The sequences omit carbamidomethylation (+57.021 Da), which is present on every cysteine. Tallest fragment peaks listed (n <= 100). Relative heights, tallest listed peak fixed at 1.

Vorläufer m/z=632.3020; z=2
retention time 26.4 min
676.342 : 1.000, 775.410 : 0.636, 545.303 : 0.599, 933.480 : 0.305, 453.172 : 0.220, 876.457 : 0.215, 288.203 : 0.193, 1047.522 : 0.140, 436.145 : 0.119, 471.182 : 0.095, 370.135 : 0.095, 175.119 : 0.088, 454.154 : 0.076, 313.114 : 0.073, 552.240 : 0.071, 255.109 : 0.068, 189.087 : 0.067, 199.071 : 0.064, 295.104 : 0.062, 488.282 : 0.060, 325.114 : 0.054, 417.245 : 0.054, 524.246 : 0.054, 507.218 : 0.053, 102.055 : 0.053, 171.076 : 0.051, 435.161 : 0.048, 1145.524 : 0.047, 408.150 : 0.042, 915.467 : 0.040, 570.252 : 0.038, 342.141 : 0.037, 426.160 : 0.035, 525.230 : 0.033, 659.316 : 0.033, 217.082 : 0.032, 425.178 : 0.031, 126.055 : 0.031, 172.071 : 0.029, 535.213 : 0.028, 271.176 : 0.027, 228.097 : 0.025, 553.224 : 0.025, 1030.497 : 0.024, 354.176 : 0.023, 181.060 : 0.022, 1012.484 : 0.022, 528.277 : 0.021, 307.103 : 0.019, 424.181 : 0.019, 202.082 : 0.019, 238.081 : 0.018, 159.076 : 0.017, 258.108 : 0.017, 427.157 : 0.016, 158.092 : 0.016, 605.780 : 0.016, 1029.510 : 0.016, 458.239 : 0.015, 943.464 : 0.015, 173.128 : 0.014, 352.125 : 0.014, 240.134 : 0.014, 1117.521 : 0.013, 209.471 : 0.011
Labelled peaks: {"102.055": "a1", "158.092": "y1-NH3", "159.076": "int(GT)", "172.071": "int(NG)", "175.119": "y1", "189.087": "a2", "199.071": "b2-H2O", "202.082": "int(SN)", "217.082": "b2", "258.108": "int(GAE)", "271.176": "y2-NH3", "288.203": "y2", "313.114": "b3-H2O", "370.135": "b4-H2O", "417.245": "y3", "458.239": "y9-H2O++", "471.182": "b5-H2O", "488.282": "y4", "528.277": "y5-NH3", "545.303": "y5", "570.252": "b6-H2O", "659.316": "y6-NH3", "676.342": "y6", "775.410": "y7", "876.457": "y8", "915.467": "y9-H2O", "933.480": "y9", "1029.510": "y10-H2O", "1030.497": "y10-NH3", "1047.522": "y10", "1117.521": "y11-NH3"}
Best hit: ESNGTVMGAELR - very high
PTMs: none
Error: -2.4 ppm
Share of listed intensity explained: 74%
Cleavages seen: 10 of 11
Protein's organism: Homo sapiens
Neutral mass: 1262.589 Da
Order not shown by the fragments: E1-S2

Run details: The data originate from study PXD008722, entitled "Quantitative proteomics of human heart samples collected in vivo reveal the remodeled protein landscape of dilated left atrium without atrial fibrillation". The sample was prepared from Homo sapiens. Cleaved with trypsin. The instrument was Q Exactive, and the fragmentation method was HCD.